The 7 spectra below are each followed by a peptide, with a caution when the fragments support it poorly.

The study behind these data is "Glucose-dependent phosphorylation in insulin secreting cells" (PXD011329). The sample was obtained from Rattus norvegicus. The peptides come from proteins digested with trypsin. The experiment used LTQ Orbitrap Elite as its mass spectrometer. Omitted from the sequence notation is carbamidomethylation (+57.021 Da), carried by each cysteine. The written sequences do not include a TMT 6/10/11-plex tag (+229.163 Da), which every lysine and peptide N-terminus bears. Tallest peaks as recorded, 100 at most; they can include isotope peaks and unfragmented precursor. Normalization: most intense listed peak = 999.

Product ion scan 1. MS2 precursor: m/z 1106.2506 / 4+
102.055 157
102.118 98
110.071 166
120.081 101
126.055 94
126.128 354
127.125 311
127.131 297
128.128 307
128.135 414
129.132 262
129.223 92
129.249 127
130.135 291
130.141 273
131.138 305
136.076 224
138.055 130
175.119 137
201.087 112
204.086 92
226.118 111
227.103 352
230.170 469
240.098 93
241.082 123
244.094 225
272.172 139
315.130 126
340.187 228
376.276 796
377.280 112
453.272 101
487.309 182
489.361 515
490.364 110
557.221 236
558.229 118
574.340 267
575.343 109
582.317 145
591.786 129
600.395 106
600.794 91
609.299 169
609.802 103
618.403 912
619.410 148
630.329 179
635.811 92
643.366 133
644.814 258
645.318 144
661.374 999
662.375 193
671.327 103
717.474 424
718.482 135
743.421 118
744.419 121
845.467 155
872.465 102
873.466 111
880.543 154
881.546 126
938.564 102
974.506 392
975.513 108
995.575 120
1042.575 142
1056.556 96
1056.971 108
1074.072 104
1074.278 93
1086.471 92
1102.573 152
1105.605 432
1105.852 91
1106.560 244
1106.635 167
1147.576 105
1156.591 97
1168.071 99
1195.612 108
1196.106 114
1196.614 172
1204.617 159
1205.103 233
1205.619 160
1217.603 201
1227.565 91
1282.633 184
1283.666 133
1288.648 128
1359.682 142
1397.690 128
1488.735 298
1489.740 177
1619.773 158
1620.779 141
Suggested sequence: ASVSSPSEQDAAEMPELLENS[Phospho]GVEEEDGDDDYVELK (99%)
Interpreted peaks: 102.055: imm E | 126.128: reporter | 127.125: reporter | 127.131: reporter | 128.128: reporter | 128.135: reporter | 129.132: reporter | 130.135: reporter | 130.141: reporter | 131.138: reporter | 136.076: imm Y | 201.087: internal AE | 227.103: internal PE | 230.170: cleaved tag | 244.094: internal QD | 315.130: internal QDA | 340.187: internal PEL | 376.276: y1+ | 377.280: y1+ M+1 | 453.272: internal PELL | 487.309: b3+ | 489.361: y2+ | 490.364: y2+ M+1 | 557.221: internal PSEQD | 558.229: internal PSEQD M+1 | 574.340: b4+ | 575.343: b4+ M+1 | 582.317: internal PELLE | 600.395: y3-H2O+ | 618.403: y3+ | 619.410: y3+ M+1 | 643.366: b5-H2O+ | 661.374: b5+ | 662.375: b5+ M+1 | 717.474: y4+ | 718.482: y4+ M+1 | 845.467: b7+ | 880.543: y5+ | 881.546: y5+ M+1 | 974.506: b8+ | 975.513: b8+ M+1 | 995.575: y6+ | 1102.573: b9+ | 1217.603: b10+ | 1282.633: y9+ | 1288.648: b11+ | 1359.682: b12+ | 1397.690: y10+ | 1488.735: b13+ | 1489.740: b13+ M+1 | 1619.773: b14+ | 1620.779: b14+ M+1

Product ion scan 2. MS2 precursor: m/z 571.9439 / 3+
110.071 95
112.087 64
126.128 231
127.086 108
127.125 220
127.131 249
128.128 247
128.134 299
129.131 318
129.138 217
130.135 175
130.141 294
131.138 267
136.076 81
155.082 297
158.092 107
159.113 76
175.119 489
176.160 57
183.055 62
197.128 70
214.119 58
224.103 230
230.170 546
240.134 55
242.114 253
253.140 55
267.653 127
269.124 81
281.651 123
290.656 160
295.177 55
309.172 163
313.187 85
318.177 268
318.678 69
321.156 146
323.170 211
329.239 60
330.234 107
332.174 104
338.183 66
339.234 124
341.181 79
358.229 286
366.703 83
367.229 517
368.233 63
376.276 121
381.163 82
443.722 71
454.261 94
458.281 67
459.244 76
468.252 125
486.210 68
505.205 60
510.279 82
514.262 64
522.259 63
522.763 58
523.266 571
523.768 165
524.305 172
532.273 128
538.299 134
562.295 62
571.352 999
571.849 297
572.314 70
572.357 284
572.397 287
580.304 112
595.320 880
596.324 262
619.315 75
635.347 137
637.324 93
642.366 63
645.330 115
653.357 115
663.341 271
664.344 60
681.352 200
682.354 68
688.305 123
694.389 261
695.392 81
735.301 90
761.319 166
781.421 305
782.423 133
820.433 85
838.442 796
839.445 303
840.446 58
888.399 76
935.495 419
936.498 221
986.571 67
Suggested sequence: HSS[Phospho]GTPGSVGSLYR (95%)
Interpreted peaks: 110.071: imm H | 112.087: imm R-NH3 | 126.128: reporter | 127.086: internal PG-CO | 127.125: reporter | 127.131: reporter | 128.128: reporter | 128.134: reporter | 129.131: reporter | 129.138: reporter | 130.135: reporter | 130.141: reporter | 131.138: reporter | 136.076: imm Y | 155.082: internal PG | 158.092: y1-NH3+ | 175.119: y1+ | 224.103: internal PGS-H2O | 230.170: cleaved tag | 242.114: internal PGS | 290.656: b4-H3PO4++ | 321.156: y2-NH3+ | 338.183: y2+ | 339.234: a1+ | 341.181: b5-H3PO4++ | 367.229: b1+ | 368.233: b1+ M+1 | 381.163: b5-H2O++ | 454.261: b2+ | 459.244: y9-H2O++ | 468.252: y9++ | 538.299: y4+ | 580.304: b4-H3PO4+ | 595.320: y5+ | 596.324: y5+ M+1 | 681.352: b5-H3PO4+ | 682.354: b5-H3PO4+ M+1 | 694.389: y6+ | 695.392: y6+ M+1 | 761.319: b5-H2O+ | 781.421: y7+ | 782.423: y7+ M+1 | 820.433: y8-H2O+ | 838.442: y8+ | 839.445: y8+ M+1 | 840.446: y8+ M+2 | 935.495: y9+ | 936.498: y9+ M+1

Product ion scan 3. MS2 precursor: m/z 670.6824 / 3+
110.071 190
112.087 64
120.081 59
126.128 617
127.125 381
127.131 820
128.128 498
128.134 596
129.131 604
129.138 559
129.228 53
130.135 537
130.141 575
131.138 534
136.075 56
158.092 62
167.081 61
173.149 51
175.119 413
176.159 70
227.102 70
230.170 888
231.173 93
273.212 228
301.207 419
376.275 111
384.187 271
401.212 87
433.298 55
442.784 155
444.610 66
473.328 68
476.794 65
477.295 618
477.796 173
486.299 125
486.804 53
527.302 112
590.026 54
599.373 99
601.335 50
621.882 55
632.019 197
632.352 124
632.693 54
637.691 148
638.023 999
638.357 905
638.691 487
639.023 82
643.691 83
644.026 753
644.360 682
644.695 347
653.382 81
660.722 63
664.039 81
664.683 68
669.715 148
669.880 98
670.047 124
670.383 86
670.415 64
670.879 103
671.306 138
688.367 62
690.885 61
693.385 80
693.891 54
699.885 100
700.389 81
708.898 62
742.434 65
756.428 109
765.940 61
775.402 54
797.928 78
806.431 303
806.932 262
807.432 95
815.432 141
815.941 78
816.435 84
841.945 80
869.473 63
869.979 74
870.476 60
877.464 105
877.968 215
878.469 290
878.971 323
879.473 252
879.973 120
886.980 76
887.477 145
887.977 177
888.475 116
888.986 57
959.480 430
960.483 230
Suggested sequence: APEKS[Phospho]PSSSSLPER (99%)
Interpreted peaks: 112.087: imm R-NH3 | 126.128: reporter | 127.125: reporter | 127.131: reporter | 128.128: reporter | 128.134: reporter | 129.131: reporter | 129.138: reporter | 130.135: reporter | 130.141: reporter | 131.138: reporter | 158.092: y1-NH3+ | 175.119: y1+ | 227.102: internal PE | 230.170: cleaved tag | 231.173: cleaved tag M+1 | 273.212: a1+ | 301.207: b1+ | 384.187: y3-NH3+ | 401.212: y3+ | 442.784: b4++ | 477.295: b5-H3PO4++ | 477.796: b5-H3PO4++ M+1 | 527.302: b3+ | 601.335: y5+ | 638.023: parent-H3PO4+++ | 638.357: parent-H3PO4+++ M+1 | 638.691: parent-H3PO4+++ M+2 | 639.023: parent-H3PO4+++ M+3 | 664.683: parent-H2O+++ | 688.367: y6+ | 693.385: y11-H3PO4++ | 693.891: y11-H3PO4++ M+1 | 699.885: b10-H3PO4++ | 700.389: b10-H3PO4++ M+1 | 756.428: b11-H3PO4++ | 775.402: y7+ | 806.431: y13-H3PO4++ | 806.932: y13-H3PO4++ M+1 | 807.432: y13-H3PO4++ M+2 | 869.473: b13-H3PO4++ | 869.979: b13-H3PO4++ M+1 | 870.476: b13-H3PO4++ M+2 | 959.480: y9+ | 960.483: y9+ M+1

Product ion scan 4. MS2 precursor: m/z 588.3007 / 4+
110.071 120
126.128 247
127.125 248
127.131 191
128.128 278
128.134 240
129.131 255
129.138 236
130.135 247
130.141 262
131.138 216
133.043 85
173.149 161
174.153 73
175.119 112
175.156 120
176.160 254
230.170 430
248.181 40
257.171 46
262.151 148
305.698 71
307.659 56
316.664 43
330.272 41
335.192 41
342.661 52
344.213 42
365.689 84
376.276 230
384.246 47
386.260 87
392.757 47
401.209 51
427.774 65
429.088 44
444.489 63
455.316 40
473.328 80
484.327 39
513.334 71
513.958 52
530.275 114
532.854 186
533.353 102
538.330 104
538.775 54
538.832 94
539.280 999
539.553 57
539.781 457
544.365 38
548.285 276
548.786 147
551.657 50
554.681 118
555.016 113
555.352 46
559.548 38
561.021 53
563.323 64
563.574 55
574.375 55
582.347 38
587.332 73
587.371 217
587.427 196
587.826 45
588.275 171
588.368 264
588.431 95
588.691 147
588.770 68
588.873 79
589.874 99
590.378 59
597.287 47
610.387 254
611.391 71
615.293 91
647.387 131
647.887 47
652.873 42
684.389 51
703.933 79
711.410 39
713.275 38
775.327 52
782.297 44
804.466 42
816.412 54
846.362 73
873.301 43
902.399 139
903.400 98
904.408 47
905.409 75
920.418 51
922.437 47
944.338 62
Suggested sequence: NSS[Phospho]DCAIDNPKPHK (90%); or NS[Phospho]SDCAIDNPKPHK (10%)
These differ only in where the modification sits.
Interpreted peaks (top candidate): 110.071: imm H | 126.128: reporter | 127.125: reporter | 127.131: reporter | 128.128: reporter | 128.134: reporter | 129.131: reporter | 129.138: reporter | 130.135: reporter | 130.141: reporter | 131.138: reporter | 133.043: imm C(cam) | 230.170: cleaved tag | 257.171: y2++ | 305.698: y3++ | 344.213: b1+ | 376.276: y1+ | 484.327: y4++ | 513.334: y2+ | 532.854: y5++ | 533.353: y5++ M+1 | 610.387: y3+ | 611.391: y3+ M+1 | 615.293: b4-H3PO4+ | 647.387: y7++ | 647.887: y7++ M+1 | 684.389: internal DNPK | 703.933: y8++ | 713.275: b4+ | 775.327: b5-H3PO4+ | 846.362: b6-H3PO4+ | 873.301: b5+ | 944.338: b6+

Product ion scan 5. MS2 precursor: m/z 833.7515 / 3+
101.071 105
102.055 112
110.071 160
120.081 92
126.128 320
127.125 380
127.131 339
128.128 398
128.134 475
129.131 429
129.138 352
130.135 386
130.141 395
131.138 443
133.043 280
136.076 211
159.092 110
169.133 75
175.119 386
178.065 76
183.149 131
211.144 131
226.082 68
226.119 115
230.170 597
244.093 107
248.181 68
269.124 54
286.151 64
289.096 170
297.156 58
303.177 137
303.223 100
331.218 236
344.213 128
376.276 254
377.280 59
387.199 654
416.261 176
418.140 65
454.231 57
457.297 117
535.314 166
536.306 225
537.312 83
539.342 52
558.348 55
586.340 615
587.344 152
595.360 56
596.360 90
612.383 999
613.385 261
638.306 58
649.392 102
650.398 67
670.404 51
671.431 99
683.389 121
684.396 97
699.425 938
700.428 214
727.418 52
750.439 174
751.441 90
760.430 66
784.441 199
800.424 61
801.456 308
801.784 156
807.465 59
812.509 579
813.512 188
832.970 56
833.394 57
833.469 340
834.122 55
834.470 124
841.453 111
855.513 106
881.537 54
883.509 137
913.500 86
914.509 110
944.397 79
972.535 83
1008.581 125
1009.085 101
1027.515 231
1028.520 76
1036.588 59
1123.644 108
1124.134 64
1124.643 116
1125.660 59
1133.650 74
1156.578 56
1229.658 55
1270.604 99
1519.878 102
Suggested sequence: NIELICQENEGENDPVLQR (99%)
Interpreted peaks: 101.071: imm Q | 102.055: imm E | 126.128: reporter | 127.125: reporter | 127.131: reporter | 128.128: reporter | 128.134: reporter | 129.131: reporter | 129.138: reporter | 130.135: reporter | 130.141: reporter | 131.138: reporter | 133.043: imm C(cam) | 175.119: y1+ | 230.170: cleaved tag | 286.151: y2-NH3+ | 303.177: y2+ | 344.213: b1+ | 416.261: y3+ | 418.140: internal CQE | 457.297: b2+ | 558.348: a3+ | 586.340: b3+ | 587.344: b3+ M+1 | 595.360: y5-NH3+ | 612.383: y5+ | 613.385: y5+ M+1 | 671.431: a4+ | 699.425: b4+ | 700.428: b4+ M+1 | 812.509: b5+ | 813.512: b5+ M+1 | 841.453: y7+ | 972.535: b6+ | 1027.515: y9+ | 1028.520: y9+ M+1 | 1270.604: y11+

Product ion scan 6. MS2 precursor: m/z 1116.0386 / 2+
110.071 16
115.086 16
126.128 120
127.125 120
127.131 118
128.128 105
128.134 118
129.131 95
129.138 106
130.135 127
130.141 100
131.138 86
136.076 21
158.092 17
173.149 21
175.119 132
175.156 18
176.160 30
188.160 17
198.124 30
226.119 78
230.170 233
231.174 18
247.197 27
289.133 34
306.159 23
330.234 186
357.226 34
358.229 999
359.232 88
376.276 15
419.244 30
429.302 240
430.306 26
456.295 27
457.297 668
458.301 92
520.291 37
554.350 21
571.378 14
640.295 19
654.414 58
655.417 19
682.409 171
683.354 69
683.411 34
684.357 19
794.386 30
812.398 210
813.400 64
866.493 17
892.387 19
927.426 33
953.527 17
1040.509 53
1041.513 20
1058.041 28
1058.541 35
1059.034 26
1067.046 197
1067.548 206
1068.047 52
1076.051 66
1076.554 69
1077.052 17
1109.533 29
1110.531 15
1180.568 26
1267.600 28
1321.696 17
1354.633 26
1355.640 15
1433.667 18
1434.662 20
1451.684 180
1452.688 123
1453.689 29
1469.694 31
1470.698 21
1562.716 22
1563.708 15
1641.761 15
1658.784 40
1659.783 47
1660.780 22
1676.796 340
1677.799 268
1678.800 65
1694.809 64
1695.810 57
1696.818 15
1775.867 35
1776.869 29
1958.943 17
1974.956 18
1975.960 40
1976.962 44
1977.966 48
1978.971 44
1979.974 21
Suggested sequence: QVPQPSSAS[Phospho]LDEYTLMR (98%)
Interpreted peaks: 126.128: reporter | 127.125: reporter | 127.131: reporter | 128.128: reporter | 128.134: reporter | 129.131: reporter | 129.138: reporter | 130.135: reporter | 130.141: reporter | 131.138: reporter | 136.076: imm Y | 158.092: y1-NH3+ | 175.119: y1+ | 198.124: internal PQ-CO | 226.119: internal PQ | 230.170: cleaved tag | 231.174: cleaved tag M+1 | 289.133: y2-NH3+ | 306.159: y2+ | 330.234: a1+ | 358.229: b1+ | 359.232: b1+ M+1 | 419.244: y3+ | 429.302: a2+ | 430.306: a2+ M+1 | 457.297: b2+ | 458.301: b2+ M+1 | 520.291: y4+ | 554.350: b3+ | 654.414: a4+ | 655.417: a4+ M+1 | 682.409: b4+ | 683.354: y5+ | 683.411: b4+ M+1 | 684.357: y5+ M+1 | 794.386: y6-H2O+ | 812.398: y6+ | 813.400: y6+ M+1 | 866.493: b6+ | 927.426: y7+ | 953.527: b7+ | 1040.509: y8+ | 1041.513: y8+ M+1 | 1067.046: parent-H3PO4++ | 1067.548: parent-H3PO4++ M+1 | 1068.047: parent-H3PO4++ M+2 | 1109.533: y9-H3PO4+ | 1110.531: y9-H3PO4+ M+1 | 1180.568: y10-H3PO4+ | 1267.600: y11-H3PO4+ | 1321.696: b11-H3PO4+ | 1354.633: y12-H3PO4+ | 1355.640: y12-H3PO4+ M+1 | 1451.684: y13-H3PO4+ | 1452.688: y13-H3PO4+ M+1 | 1453.689: y13-H3PO4+ M+2 | 1676.796: y15-H3PO4+ | 1677.799: y15-H3PO4+ M+1 | 1678.800: y15-H3PO4+ M+2 | 1775.867: y16-H3PO4+ | 1776.869: y16-H3PO4+ M+1

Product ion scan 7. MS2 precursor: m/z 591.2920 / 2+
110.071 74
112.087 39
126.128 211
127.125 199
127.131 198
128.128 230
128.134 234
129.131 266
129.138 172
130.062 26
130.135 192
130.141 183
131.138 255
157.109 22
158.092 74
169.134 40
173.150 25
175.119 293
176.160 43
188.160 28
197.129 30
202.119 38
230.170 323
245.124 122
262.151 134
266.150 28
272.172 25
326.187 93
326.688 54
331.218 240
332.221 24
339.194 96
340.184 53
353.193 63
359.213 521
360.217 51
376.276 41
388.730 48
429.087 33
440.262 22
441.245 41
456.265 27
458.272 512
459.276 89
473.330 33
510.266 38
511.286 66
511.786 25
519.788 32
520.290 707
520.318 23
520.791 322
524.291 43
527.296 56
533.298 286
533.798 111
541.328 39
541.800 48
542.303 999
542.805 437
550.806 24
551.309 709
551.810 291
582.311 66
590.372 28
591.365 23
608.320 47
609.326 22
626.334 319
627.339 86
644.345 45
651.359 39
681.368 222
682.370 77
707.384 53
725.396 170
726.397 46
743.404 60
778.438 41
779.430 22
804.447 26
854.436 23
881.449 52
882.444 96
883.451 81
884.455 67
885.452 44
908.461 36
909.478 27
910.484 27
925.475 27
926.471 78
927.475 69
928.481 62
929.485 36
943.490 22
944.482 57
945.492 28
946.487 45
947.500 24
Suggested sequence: ESPTVS[Phospho]PR (70%); or ES[Phospho]PTVSPR (10%); or EPT[Phospho]SPVSR (5%); or ESPT[Phospho]VSPR (5%)
Interpreted peaks (top candidate): 112.087: imm R-NH3 | 126.128: reporter | 127.125: reporter | 127.131: reporter | 128.128: reporter | 128.134: reporter | 129.131: reporter | 129.138: reporter | 130.135: reporter | 130.141: reporter | 131.138: reporter | 157.109: y1-H2O+ | 158.092: y1-NH3+ | 175.119: y1+ | 230.170: cleaved tag | 272.172: y2+ | 331.218: a1+ | 332.221: a1+ M+1 | 359.213: b1+ | 360.217: b1+ M+1 | 440.262: y4-H3PO4+ | 542.303: parent-H3PO4++ | 542.805: parent-H3PO4++ M+1 | 626.334: b4-H2O+ | 627.339: b4-H2O+ M+1 | 644.345: b4+ | 725.396: b5-H2O+ | 726.397: b5-H2O+ M+1